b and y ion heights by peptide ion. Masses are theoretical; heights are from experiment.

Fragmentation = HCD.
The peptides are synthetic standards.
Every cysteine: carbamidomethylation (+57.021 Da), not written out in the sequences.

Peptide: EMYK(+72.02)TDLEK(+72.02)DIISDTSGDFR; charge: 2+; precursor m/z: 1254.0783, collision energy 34
peak(175.119, 32) <y1>
peak(261.090, 19) <b2>
peak(322.187, 100) <y2>
peak(437.214, 8) <y3>
peak(581.268, 20) <y5>
peak(624.270, 14) <b4>
peak(682.315, 59) <y6>
peak(797.342, 17) <y7>
peak(840.344, 8) <b6>
peak(884.374, 75) <y8>
peak(997.458, 50) <y9>
peak(1082.471, 12) <b8>
peak(1110.543, 50) <y10>
peak(1225.570, 47) <y11>
peak(1425.686, 47) <y12>
peak(1554.728, 34) <y13>
peak(1667.812, 20) <y14>
peak(1782.839, 13) <y15>
peak(1883.887, 22) <y16>

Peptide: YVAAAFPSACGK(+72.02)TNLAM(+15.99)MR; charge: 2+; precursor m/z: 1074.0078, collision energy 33
peak(175.119, 65) <y1>
peak(263.139, 77) <b2>
peak(334.176, 100) <b3>
peak(405.213, 87) <b4>
peak(476.250, 51) <b5>
peak(623.319, 16) <b6>
peak(637.316, 22) <y5>
peak(751.359, 29) <y6>
peak(852.407, 37) <y7>
peak(1109.544, 50) <y9>

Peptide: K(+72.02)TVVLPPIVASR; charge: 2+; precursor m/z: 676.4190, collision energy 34
peak(175.119, 11) <y1>
peak(262.151, 1) <y2>
peak(302.171, 17) <b2>
peak(333.188, 2) <y3>
peak(370.227, 8) <y7^2>
peak(401.239, 26) <b3>
peak(432.257, 2) <y4>
peak(500.308, 9) <b4>
peak(613.392, 2) <b5>
peak(642.393, 6) <y6>
peak(739.446, 100) <y7>
peak(852.530, 37) <y8>
peak(951.599, 38) <y9>
peak(1050.667, 34) <y10>
peak(1151.715, 11) <y11>

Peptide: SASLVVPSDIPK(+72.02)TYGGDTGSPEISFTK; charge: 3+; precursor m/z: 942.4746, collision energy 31
peak(147.113, 100) <y1>
peak(246.108, 34) <b3>
peak(248.160, 22) <y2>
peak(298.176, 51) <y5^2>
peak(395.229, 73) <y3>
peak(411.224, 78) <y7^2>
peak(458.261, 38) <b5>
peak(482.261, 53) <y4>
peak(483.251, 11) <y9^2>
peak(557.329, 35) <b6>
peak(595.345, 26) <y5>
peak(821.440, 15) <y7>
peak(856.441, 6) <b9>
peak(928.949, 4) <y17^2>
peak(965.494, 11) <y9>
peak(985.491, 7) <y18^2>
peak(1043.005, 7) <y19^2>
peak(1066.542, 93) <y10>
peak(1116.039, 23) <b22^2>
peak(1181.568, 6) <y11>
peak(1184.581, 39) <y22^2>
peak(1238.590, 4) <y12>
peak(1295.611, 62) <y13>
peak(1458.675, 17) <y14>
peak(1559.722, 28) <y15>
peak(1587.826, 10) <b15>
peak(1856.891, 26) <y17>

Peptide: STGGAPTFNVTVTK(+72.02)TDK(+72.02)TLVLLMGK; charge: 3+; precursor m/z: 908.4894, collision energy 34
peak(147.113, 15) <y1>
peak(189.087, 17) <b2>
peak(204.134, 89) <y2>
peak(303.130, 19) <b4>
peak(335.175, 100) <y3>
peak(374.167, 37) <b5>
peak(448.259, 73) <y4>
peak(561.343, 80) <y5>
peak(572.267, 8) <b7>
peak(660.411, 49) <y6>
peak(719.336, 10) <b8>
peak(773.495, 28) <y7>
peak(796.452, 7) <y13^2>
peak(833.379, 12) <b9>
peak(874.543, 45) <y8>
peak(932.447, 17) <b10>
peak(1033.495, 8) <b11>
peak(1074.659, 29) <y9>
peak(1132.563, 10) <b12>
peak(1189.686, 36) <y10>
peak(1233.611, 11) <b13>
peak(1290.734, 97) <y11>
peak(1490.850, 11) <y12>
peak(1591.897, 19) <y13>
peak(1690.966, 5) <y14>

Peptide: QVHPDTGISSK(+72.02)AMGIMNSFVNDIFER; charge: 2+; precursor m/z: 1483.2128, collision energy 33
peak(175.119, 40) <y1>
peak(451.230, 14) <y3>
peak(564.314, 45) <y4>
peak(679.341, 14) <y5>
peak(793.384, 18) <y6>
peak(892.452, 15) <y7>
peak(1039.521, 16) <y8>
peak(1126.553, 100) <y9>

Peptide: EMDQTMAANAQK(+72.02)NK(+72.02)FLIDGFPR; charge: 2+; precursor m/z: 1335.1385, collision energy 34
peak(175.119, 7) <y1>
peak(261.090, 5) <b2>
peak(272.172, 29) <y2>
peak(376.117, 4) <b3>
peak(419.240, 2) <y3>
peak(476.262, 100) <y4>
peak(504.176, 3) <b4>
peak(591.289, 32) <y5>
peak(605.224, 6) <b5>
peak(704.373, 18) <y6>
peak(817.457, 22) <y7>
peak(964.525, 19) <y8>
peak(1063.418, 2) <b10>
peak(1164.641, 9) <y9>
peak(1278.684, 22) <y10>
peak(1478.800, 16) <y11>
peak(1606.859, 9) <y12>
peak(1677.896, 14) <y13>
peak(1791.939, 12) <y14>
peak(1862.976, 14) <y15>
peak(1934.013, 8) <y16>